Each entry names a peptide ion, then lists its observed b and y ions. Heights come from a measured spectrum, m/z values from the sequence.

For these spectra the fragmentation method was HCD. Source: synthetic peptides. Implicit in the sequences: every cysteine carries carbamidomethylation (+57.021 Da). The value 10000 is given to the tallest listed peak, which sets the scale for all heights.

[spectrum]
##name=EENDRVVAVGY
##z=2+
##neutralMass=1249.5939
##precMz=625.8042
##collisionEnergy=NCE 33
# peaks
182.081 = 7002 = y1+
239.103 = 7100 = y2+
259.092 = 500 = b2+
338.171 = 900 = y3+
372.170 = 300 = b6++
409.208 = 200 = y4+
421.704 = 700 = b7++
457.222 = 600 = b8++
644.263 = 1100 = b5+
743.332 = 1801 = b6+
842.400 = 2800 = b7+
913.437 = 10000 = b8+
992.516 = 1000 = y9+
1012.506 = 5200 = b9+
1069.527 = 2300 = b10+

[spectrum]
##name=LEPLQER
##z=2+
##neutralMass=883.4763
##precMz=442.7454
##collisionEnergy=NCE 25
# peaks
175.119 = 200 = y1+
243.134 = 2400 = b2+
304.162 = 200 = y2+
321.682 = 10000 = y5++
432.220 = 900 = y3+
545.304 = 600 = y4+
642.357 = 8501 = y5+
771.400 = 200 = y6+

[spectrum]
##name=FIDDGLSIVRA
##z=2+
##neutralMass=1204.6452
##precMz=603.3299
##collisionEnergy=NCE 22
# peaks
246.156 = 2380 = y2+
261.160 = 6431 = b2+
345.224 = 2142 = y3+
376.187 = 1666 = b3+
458.309 = 1666 = y4+
473.254 = 476 = y9++
491.214 = 1190 = b4+
529.796 = 714 = y10++
545.341 = 5239 = y5+
548.235 = 952 = b5+
558.806 = 1428 = b10++
658.425 = 714 = y6+
661.319 = 952 = b6+
715.446 = 1904 = y7+
748.351 = 238 = b7+
830.473 = 1904 = y8+
945.500 = 10000 = y9+
1058.584 = 238 = y10+

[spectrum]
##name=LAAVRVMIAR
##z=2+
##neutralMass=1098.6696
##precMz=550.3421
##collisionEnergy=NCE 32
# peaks
175.119 = 10000 = y1+
185.128 = 2500 = b2+
246.156 = 500 = y2+
256.166 = 1700 = b3+
355.234 = 300 = b4+
359.240 = 400 = y3+
373.229 = 300 = y6++
422.763 = 400 = y7++
458.281 = 400 = y8++
490.281 = 1000 = y4+
511.335 = 700 = b5+
589.349 = 2200 = y5+
610.404 = 400 = b6+
741.444 = 1500 = b7+
854.528 = 1500 = b8+
915.556 = 400 = y8+
925.565 = 3000 = b9+

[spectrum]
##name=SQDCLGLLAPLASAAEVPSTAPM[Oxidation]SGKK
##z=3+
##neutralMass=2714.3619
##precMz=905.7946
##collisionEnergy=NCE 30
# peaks
147.113 = 100 = y1+
216.098 = 2400 = b2+
331.125 = 1600 = b3+
419.261 = 100 = y4+
491.155 = 1000 = b4+
510.263 = 1300 = y10++
559.797 = 200 = y11++
604.240 = 600 = b5+
661.261 = 500 = b6+
663.349 = 2800 = y6+
734.387 = 700 = y7+
774.345 = 1000 = b7+
835.434 = 500 = y8+
879.459 = 3000 = y18++
887.429 = 900 = b8+
914.977 = 1801 = y19++
922.466 = 500 = y9+
958.466 = 1400 = b9+
971.519 = 1200 = y20++
1019.519 = 10000 = y10+
1028.061 = 300 = y21++
1056.572 = 1200 = y22++
1113.114 = 400 = y23++
1118.587 = 1400 = y11+
1247.630 = 1100 = y12+
1250.643 = 300 = y25++
1318.667 = 1200 = y13+
1389.704 = 600 = y14+
1476.736 = 800 = y15+
1547.773 = 200 = y16+
1757.910 = 500 = y18+